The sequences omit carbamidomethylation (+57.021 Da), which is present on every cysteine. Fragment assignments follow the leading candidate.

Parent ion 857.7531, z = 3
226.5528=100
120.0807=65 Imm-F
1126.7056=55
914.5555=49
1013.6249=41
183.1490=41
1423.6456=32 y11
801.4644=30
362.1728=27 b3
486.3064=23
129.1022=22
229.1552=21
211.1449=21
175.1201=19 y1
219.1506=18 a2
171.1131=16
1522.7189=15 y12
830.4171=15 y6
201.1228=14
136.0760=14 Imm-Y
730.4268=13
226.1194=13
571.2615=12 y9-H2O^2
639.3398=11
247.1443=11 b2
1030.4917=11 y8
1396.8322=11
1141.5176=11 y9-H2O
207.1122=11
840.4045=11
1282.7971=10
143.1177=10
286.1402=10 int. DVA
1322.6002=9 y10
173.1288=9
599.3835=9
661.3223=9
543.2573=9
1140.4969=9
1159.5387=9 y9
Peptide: VFDVAFAADLVTYEEAHEFIER [90%]
Modifications: none | Molecular formula: C119H171N27O37 | Calculated mass: 2570.2329 Da | Share of listed intensity explained: 33% | Bond coverage: 9 of 21 | From protein: 4Fe-4S dicluster domain-containing protein (CBS1_01710, A0ABX5QQC3) | Taxon: Fervidobacterium changbaicum | Measured neutral mass: 2570.237 Da

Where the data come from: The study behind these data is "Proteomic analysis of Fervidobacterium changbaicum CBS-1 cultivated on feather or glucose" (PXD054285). Taxonomy: Fervidobacterium changbaicum. Sample conditions: strain: CBS-1; genome: CP026721. The enzyme used for digestion was trypsin. What were the spectra measured on? Orbitrap Exploris 480.